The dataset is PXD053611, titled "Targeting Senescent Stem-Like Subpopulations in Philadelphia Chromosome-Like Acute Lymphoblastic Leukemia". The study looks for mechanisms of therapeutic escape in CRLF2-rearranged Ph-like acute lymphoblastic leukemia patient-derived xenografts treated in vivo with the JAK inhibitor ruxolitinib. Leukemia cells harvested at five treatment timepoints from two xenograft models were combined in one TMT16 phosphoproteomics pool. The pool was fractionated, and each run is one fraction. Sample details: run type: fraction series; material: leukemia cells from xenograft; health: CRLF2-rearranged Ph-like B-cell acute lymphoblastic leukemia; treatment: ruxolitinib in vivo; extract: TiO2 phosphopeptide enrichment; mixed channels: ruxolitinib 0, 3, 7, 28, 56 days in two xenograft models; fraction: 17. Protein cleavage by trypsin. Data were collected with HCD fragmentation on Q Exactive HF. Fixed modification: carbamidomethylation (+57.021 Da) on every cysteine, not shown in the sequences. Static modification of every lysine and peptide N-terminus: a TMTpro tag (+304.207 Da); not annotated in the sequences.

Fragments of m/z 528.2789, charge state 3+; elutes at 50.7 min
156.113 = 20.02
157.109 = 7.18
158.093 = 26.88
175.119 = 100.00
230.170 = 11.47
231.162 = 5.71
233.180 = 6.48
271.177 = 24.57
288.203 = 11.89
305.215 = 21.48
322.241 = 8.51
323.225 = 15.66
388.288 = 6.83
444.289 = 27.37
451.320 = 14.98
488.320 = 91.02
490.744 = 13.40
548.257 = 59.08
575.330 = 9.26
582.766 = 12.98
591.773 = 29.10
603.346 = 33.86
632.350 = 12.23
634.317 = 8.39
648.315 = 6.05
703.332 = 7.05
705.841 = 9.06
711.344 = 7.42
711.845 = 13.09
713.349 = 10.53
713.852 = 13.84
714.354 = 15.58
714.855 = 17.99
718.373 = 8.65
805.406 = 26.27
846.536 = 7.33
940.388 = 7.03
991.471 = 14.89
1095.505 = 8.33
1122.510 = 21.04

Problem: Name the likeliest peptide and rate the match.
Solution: RMGESDDSILR - 99%

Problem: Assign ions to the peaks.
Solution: 175.119 = y1, 288.203 = y2, 488.320 = y4, 603.346 = y5, 718.373 = y6, 805.406 = y7, 991.471 = y9, 1122.510 = y10, 231.162 = b1++, 490.744 = b6++, 1095.505 = b7, 548.257 = b7++, 591.773 = b8++, 648.315 = b9++, 157.109 = y1-H2O, 158.093 = y1-NH3, 271.177 = y2-NH3, 575.330 = b2-NH3, 632.350 = b3-NH3, 582.766 = b8-H2O++, 305.215 = cleaved tag

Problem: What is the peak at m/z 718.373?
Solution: That peak, m/z 718.373, is y6: the last 6 residues (DDSILR), charge 1+.

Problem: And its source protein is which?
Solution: Small ribosomal subunit protein eS21 (Rps21, Q9CQR2), residues 61 to 71; the same sequence is also encoded elsewhere (other genes: 1).

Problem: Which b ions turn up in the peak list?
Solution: b1, b6, b7, b8 and b9.